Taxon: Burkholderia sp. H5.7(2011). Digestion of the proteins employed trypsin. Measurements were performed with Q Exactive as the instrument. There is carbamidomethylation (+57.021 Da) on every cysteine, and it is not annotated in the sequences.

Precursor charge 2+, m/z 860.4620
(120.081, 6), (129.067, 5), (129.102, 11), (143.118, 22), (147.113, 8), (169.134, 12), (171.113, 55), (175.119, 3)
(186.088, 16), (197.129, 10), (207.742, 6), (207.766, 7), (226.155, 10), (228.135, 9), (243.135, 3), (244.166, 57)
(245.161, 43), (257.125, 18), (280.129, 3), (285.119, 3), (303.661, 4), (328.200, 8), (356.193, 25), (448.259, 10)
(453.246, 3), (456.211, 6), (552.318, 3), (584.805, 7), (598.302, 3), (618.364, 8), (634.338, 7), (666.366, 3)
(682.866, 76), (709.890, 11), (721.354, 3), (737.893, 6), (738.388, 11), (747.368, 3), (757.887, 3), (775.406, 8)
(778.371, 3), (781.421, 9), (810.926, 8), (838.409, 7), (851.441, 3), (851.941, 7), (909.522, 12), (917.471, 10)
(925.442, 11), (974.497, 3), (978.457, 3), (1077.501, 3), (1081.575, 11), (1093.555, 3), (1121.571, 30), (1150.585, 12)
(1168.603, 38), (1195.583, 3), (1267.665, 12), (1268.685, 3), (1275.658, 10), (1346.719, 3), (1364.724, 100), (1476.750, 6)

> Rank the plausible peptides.
VAGQPVSGDKYGIGFPK, probability 0.99

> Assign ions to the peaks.
120.08 F immonium
129.07 internal-AG
129.10 y1-H2O
143.12 a2
147.11 y1
169.13 internal-PV-CO
171.11 b2
186.09 internal-GQ
197.13 internal-PV
226.16 y2-H2O
228.14 b3
244.17 y2
257.13 internal-AGQ
328.20 a4
356.19 b4
448.26 y4
453.25 b5
456.21 internal-PVSGD
552.32 b6
584.81 y11²⁺
618.36 y6
634.34 y12²⁺
682.87 y13²⁺
737.89 y14-H2O²⁺
738.39 y14-NH3²⁺
775.41 y15²⁺
781.42 y7
810.93 y16²⁺
851.94 precursor-NH3²⁺
909.52 y8
1081.58 y10
1150.59 y11-H2O
1168.60 y11
1267.67 y12
1346.72 y13-H2O
1364.72 y13
1476.75 b15

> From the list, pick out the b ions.
b2, b3, b4, b5, b6 and b15.

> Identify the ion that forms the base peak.
Peak at m/z 1364.724, assigned y13: the last 13 residues (PVSGDKYGIGFPK), charge 1+.

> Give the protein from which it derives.
Tat (Twin-arginine translocation) pathway signal sequence domain protein (DM43_1162, A0AA88YUQ3, Burkholderia cepacia), residues 198 to 214; the same sequence is also encoded elsewhere (other genes: 3).